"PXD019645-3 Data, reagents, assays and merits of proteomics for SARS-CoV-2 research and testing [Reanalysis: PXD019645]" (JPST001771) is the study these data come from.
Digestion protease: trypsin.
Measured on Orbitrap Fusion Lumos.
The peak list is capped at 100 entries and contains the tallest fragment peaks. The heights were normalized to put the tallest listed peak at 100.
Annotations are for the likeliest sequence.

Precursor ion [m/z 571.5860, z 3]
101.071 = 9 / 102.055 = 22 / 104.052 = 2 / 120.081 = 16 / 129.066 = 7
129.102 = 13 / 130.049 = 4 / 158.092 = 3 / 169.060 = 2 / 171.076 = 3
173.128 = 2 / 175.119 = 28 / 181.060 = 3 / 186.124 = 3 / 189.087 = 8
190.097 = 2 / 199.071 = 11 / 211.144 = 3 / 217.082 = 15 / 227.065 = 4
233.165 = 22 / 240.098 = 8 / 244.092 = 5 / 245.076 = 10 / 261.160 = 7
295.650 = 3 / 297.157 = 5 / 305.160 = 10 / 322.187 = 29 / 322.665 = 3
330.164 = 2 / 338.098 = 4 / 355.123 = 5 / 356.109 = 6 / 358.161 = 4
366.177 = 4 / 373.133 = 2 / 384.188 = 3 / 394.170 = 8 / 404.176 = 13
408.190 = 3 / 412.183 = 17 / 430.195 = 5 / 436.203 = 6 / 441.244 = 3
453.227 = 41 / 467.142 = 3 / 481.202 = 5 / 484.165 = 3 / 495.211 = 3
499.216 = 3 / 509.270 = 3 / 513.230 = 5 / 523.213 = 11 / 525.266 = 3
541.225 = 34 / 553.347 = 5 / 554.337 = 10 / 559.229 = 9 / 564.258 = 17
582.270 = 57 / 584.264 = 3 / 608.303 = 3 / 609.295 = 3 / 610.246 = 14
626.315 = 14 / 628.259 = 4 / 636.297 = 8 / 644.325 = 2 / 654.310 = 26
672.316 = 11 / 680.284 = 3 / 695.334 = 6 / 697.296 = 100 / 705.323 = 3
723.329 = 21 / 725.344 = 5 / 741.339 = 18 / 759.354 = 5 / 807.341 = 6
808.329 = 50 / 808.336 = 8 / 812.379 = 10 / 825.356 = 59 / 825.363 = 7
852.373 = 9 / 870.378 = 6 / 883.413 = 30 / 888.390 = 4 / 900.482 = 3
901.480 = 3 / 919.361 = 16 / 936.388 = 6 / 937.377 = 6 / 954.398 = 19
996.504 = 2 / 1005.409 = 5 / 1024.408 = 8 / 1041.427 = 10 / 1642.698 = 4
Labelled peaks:
| m/z | ion |
|---|---|
| 101.071 | imm(Q) |
| 102.055 | a(1) |
| 104.052 | imm(M) |
| 120.081 | imm(F) |
| 158.092 | y(1)-NH3 |
| 169.060 | b(2)-H2O |
| 175.119 | y(1) |
| 186.124 | int(GK) |
| 189.087 | int(SE-CO) |
| 199.071 | int(SE-H2O) |
| 217.082 | int(SE) |
| 227.065 | int(DE-H2O) |
| 244.092 | int(QD) |
| 245.076 | int(DE) |
| 297.157 | b(3)-H2O |
| 305.160 | y(2)-NH3 |
| 322.187 | y(2) |
| 330.164 | int(ELS) |
| 355.123 | int(EQD-H2O) |
| 358.161 | int(DEL) |
| 373.133 | int(EQD) |
| 404.176 | y(6)-H2O++ |
| 412.183 | b(4)-H2O |
| 430.195 | b(4) |
| 436.203 | y(3)-NH3 |
| 453.227 | y(3) |
| 541.225 | b(5)-H2O |
| 559.229 | b(5) |
| 564.258 | y(4)-H2O |
| 582.270 | y(4) |
| 644.325 | a(6) |
| 654.310 | b(6)-H2O |
| 672.316 | b(6) |
| 697.296 | y(5) |
| 741.339 | b(7)-H2O |
| 759.354 | b(7) |
| 807.341 | y(6)-H2O |
| 808.329 | y(6)-NH3 |
| 825.356 | y(6) |
| 870.378 | b(8)-H2O |
| 888.390 | b(8) |
| 936.388 | y(7)-H2O |
| 937.377 | y(7)-NH3 |
| 954.398 | y(7) |
| 1024.408 | y(8)-NH3 |
| 1041.427 | y(8) |
Match: EGKDELSEQDEMFR (very high)
PTMs: none; Precursor error: +0.1 ppm; Share of listed intensity explained: 68%; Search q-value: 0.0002; Measured neutral mass: 1711.736 Da